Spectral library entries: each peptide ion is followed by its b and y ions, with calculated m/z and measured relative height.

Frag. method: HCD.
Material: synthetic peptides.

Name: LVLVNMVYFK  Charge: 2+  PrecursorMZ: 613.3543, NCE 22
147.11[4] y_1+,
213.16[80] b_2+,
294.18[5] y_2+,
326.24[26] b_3+,
401.20[1] y_6++,
425.31[8] b_4+,
450.74[1] y_7++,
457.24[10] y_3+,
507.28[25] y_8++,
539.36[1] b_5+,
556.31[5] y_4+,
556.81[4] y_9++,
670.40[2] b_6+,
687.35[6] y_5+,
769.46[2] b_7+,
801.40[42] y_6+,
900.46[36] y_7+,
932.53[1] b_8+,
1013.55[100] y_8+,
1079.60[1] b_9+,
1112.62[5] y_9+

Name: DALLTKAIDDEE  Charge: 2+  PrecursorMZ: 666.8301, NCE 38
148.06[82] y_1+,
187.07[97] b_2+,
277.10[8] y_2+,
300.16[100] b_3+,
392.13[3] y_3+,
413.24[14] b_4+,
507.16[3] y_4+,
514.29[9] b_5+,
620.24[2] y_5+,
642.38[7] b_6+,
691.28[2] y_6+,
713.42[17] b_7+,
819.37[8] y_7+,
826.50[4] b_8+,
920.42[12] y_8+,
941.53[1] b_9+,
1033.50[4] y_9+,
1056.56[2] b_10+

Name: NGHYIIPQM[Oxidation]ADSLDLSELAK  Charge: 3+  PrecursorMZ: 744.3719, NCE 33
147.11[20] y_1+,
218.15[14] y_2+,
309.13[24] b_3+,
331.23[5] y_3+,
398.21[4] b_7++,
460.28[4] y_4+,
462.24[11] b_8++,
472.19[36] b_4+,
535.76[4] b_9++,
547.31[14] y_5+,
585.28[65] b_5+,
660.39[17] y_6+,
698.36[100] b_6+,
767.38[21] y_14++,
775.42[24] y_7+,
888.50[14] y_8+,
923.47[4] b_8+,
975.54[22] y_9+,
1090.56[23] y_10+,
1161.60[23] y_11+

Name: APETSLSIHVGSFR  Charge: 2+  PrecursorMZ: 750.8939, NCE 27
169.10[14] b_2+,
175.12[35] y_1+,
298.14[100] b_3+,
399.19[17] b_4+,
409.22[32] y_3+,
466.24[30] y_4+,
486.22[16] b_5+,
565.31[19] y_5+,
602.33[66] y_11++,
666.85[13] y_12++,
686.34[13] b_7+,
702.37[49] y_6+,
715.38[56] y_13++,
815.45[29] y_7+,
902.48[47] y_8+,
936.48[13] b_9+,
1015.57[22] y_9+,
1035.55[17] b_10+,
1102.60[24] y_10+,
1203.65[17] y_11+

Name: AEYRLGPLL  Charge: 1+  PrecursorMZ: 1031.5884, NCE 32
201.09[4] b_2+,
342.24[11] y_3+,
364.15[2] b_3+,
399.26[7] y_4+,
512.34[6] y_5+,
520.25[18] b_4+,
633.34[5] b_5+,
690.36[3] b_6+,
831.51[100] y_7+,
900.49[9] b_8+

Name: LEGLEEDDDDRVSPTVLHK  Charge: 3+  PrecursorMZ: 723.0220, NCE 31
147.11[13] y_1+,
243.13[100] b_2+,
284.17[31] y_2+,
300.16[43] b_3+,
397.26[15] y_3+,
413.24[3] b_4+,
542.28[4] b_5+,
576.33[10] y_10++,
691.36[9] y_12++,
694.42[6] y_6+,
748.87[10] y_13++,
813.39[19] y_14++,
877.91[36] y_15++,
934.46[8] y_16++,
962.97[54] y_17++,
1027.49[10] y_18++

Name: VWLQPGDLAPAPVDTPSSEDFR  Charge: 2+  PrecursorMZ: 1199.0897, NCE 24
175.12[2] y_1+,
286.15[46] b_2+,
322.19[10] y_2+,
399.24[25] b_3+,
437.21[3] y_3+,
527.30[25] b_4+,
566.26[2] y_4+,
624.35[3] b_5+,
625.29[1] y_11++,
653.29[2] y_5+,
681.37[2] b_6+,
709.33[4] y_13++,
744.85[2] y_14++,
796.40[4] b_7+,
837.37[22] y_7+,
909.48[16] b_8+,
935.94[90] y_18++,
938.42[19] y_8+,
980.52[46] b_9+,
999.97[18] y_19++,
1053.45[11] y_9+,
1056.52[10] y_20++,
1077.57[1] b_10+,
1148.61[11] b_11+,
1152.52[1] y_10+,
1249.57[32] y_11+,
1320.61[4] y_12+,
1344.73[3] b_13+,
1417.66[100] y_13+,
1459.76[2] b_14+,
1488.70[25] y_14+,
1560.81[3] b_15+,
1601.78[7] y_15+,
1716.81[2] y_16+,
1773.83[2] y_17+,
1870.88[41] y_18+

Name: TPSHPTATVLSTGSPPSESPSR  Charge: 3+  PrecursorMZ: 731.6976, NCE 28
175.12[3] y_1+,
199.11[2] b_2+,
212.10[1] b_4++,
359.20[3] y_3+,
380.19[5] y_7++,
397.20[2] b_8++,
423.20[4] b_4+,
428.71[100] y_8++,
446.24[6] y_4+,
446.73[8] b_9++,
472.23[7] y_9++,
503.27[8] b_10++,
546.79[3] b_11++,
575.28[2] y_5+,
597.31[1] b_12++,
625.82[2] b_13++,
651.32[4] y_13++,
662.31[3] y_6+,
669.34[4] b_14++,
692.34[3] b_7+,
717.86[1] b_15++,
759.36[25] y_7+,
793.38[5] b_8+,
856.42[59] y_8+,
874.43[5] b_18++,
892.45[18] b_9+,
943.45[11] y_9+,
1000.47[17] y_10+,
1005.54[14] b_10+,
1092.57[5] b_11+,
1101.52[6] y_11+,
1188.55[7] y_12+,
1193.62[2] b_12+,
1250.64[2] b_13+,
1301.63[2] y_13+,
1337.67[12] b_14+

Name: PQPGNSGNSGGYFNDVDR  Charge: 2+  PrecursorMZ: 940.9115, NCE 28
175.12[3] y_1+,
226.12[17] b_2+,
290.15[2] y_2+,
389.21[3] y_3+,
494.24[1] b_5+,
504.24[1] y_4+,
618.28[2] y_5+,
765.35[3] y_6+,
828.36[100] y_16++,
892.39[3] y_17++,
985.44[2] y_8+,
1042.46[4] y_9+,
1129.49[3] y_10+,
1243.53[1] y_11+,
1300.56[4] y_12+,
1387.59[3] y_13+,
1558.65[2] y_15+,
1655.70[17] y_16+

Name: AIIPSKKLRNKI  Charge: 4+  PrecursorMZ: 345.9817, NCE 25
132.10[1] y_1+,
185.13[4] b_2+,
260.20[1] y_2+,
298.21[1] b_3+,
322.22[1] y_5++,
329.55[1] y_8+++,
361.90[39] y_9+++,
374.24[1] y_3+,
386.26[1] y_6++,
399.60[17] y_10+++,
437.29[1] y_11+++,
450.31[4] y_7++,
493.83[13] y_8++,
530.34[1] y_4+,
542.35[100] y_9++,
598.90[2] y_10++,
643.42[3] y_5+,
771.52[3] y_6+,
899.61[1] y_7+,
986.65[1] y_8+